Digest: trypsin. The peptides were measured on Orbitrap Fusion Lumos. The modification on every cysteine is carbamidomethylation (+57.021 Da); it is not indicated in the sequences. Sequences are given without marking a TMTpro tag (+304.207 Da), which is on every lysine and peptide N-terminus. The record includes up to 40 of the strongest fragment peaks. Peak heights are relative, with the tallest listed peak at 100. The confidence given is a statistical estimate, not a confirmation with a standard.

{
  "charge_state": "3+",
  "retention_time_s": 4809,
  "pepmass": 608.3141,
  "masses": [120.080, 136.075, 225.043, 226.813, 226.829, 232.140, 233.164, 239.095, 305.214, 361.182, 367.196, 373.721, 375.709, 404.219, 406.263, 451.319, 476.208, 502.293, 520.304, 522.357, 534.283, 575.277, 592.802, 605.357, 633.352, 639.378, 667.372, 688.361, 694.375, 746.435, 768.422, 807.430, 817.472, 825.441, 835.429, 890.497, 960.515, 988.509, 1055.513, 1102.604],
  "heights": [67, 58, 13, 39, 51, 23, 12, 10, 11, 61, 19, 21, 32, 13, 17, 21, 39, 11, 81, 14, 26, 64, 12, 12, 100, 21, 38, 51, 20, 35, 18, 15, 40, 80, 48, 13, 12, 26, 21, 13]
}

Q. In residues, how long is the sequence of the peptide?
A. Peptide length = 13 residues.

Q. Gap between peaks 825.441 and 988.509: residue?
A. Gap 163.068: tyrosine (Y), residue mass 163.063.

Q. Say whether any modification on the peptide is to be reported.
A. None to report.

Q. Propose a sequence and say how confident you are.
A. TNFTGYFLVDEGR
P(correct): 99%
Other possibilities: none found

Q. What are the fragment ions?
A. 120.08 -> imm F | 136.08 -> imm Y | 232.14 -> y2 | 305.21 -> tag ion | 361.18 -> y3 | 406.26 -> b1 | 476.21 -> y4 | 502.29 -> b2-18 | 520.30 -> b2 | 575.28 -> y5 | 639.38 -> a3 | 667.37 -> b3 | 688.36 -> y6 | 768.42 -> b4 | 807.43 -> b5-18 | 825.44 -> b5 | 835.43 -> y7 | 960.52 -> a6 | 988.51 -> b6 | 1055.51 -> y9

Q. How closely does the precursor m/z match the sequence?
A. Referenced to the computed m/z of 608.3147, the error is -0.9 ppm.

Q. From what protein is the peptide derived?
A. YkuD domain-containing protein (Bd1176, Q6MNR2), residues 448 to 460.